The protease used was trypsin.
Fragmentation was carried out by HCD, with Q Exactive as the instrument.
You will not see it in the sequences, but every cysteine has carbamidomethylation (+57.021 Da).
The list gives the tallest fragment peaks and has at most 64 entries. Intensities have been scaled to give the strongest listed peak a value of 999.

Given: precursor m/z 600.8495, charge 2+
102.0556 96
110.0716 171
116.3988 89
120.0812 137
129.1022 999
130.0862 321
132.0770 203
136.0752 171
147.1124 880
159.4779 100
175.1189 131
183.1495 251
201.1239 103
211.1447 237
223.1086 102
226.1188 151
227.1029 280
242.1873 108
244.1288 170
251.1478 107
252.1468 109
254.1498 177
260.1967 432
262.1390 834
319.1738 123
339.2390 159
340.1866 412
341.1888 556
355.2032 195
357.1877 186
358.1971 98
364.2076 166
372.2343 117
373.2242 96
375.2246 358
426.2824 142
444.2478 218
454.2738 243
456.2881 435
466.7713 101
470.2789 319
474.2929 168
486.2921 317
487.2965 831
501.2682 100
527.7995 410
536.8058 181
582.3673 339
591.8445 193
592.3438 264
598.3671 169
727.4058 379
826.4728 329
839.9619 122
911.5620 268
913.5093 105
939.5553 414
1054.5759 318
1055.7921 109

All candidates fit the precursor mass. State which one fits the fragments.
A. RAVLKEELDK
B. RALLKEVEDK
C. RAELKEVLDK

C. b and y ions matched in the spectrum: 8 for A, 6 for B and 13 for C.

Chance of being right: 99%
Matched peaks:
imm E 102.0556
y1-H2O 129.1022
y1-NH3 130.0862
y1 147.1124
internal-LK 242.1873
y2-H2O 244.1288
y2 262.1390
b6-H2O^2+ 355.2032
b3 357.1877
y3-NH3 358.1971
b6^2+ 364.2076
y3 375.2246
y4-H2O 456.2881
b4 470.2789
y4 474.2929
b9^2+ 527.7995
parent-H2O^2+ 591.8445
parent-NH3^2+ 592.3438
b5 598.3671
b6 727.4058
b7 826.4728
a8 911.5620
b8 939.5553
b9 1054.5759